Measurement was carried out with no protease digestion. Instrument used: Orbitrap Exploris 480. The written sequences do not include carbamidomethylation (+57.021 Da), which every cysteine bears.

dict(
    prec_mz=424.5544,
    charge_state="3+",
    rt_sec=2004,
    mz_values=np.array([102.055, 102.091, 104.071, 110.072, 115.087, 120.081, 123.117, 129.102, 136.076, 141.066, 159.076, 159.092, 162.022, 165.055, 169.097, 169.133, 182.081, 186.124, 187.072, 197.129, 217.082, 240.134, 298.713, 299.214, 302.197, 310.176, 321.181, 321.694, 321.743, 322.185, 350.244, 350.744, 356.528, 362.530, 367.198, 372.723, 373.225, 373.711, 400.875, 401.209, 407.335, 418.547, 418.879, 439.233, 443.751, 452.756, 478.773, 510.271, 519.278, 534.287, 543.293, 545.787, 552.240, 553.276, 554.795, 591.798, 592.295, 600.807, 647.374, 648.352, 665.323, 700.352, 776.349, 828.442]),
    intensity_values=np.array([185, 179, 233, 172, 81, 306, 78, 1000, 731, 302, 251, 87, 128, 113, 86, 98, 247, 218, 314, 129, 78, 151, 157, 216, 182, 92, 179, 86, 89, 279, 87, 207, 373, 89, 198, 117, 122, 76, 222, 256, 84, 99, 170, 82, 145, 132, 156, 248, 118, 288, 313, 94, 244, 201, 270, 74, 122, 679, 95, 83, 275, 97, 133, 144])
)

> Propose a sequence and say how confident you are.
ADEKKFWGKY 99%

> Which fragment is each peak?
102.055 = imm E | 120.081 = imm F | 136.076 = imm Y | 159.076 = a2+ | 159.092 = imm W | 182.081 = y1+ | 187.072 = b2+ | 310.176 = y2+ | 362.530 = y8+++ | 367.198 = y3+ | 400.875 = y9+++ | 401.209 = y9+++ iso1 | 418.547 = parent-H2O+++ | 418.879 = parent-NH3+++ | 478.773 = y7++ | 534.287 = y8-H2O++ | 543.293 = y8++ | 545.787 = b9++ | 553.276 = y4+ | 591.798 = y9-H2O++ | 592.295 = y9-NH3++ | 600.807 = y9++ | 700.352 = y5+ | 828.442 = y6+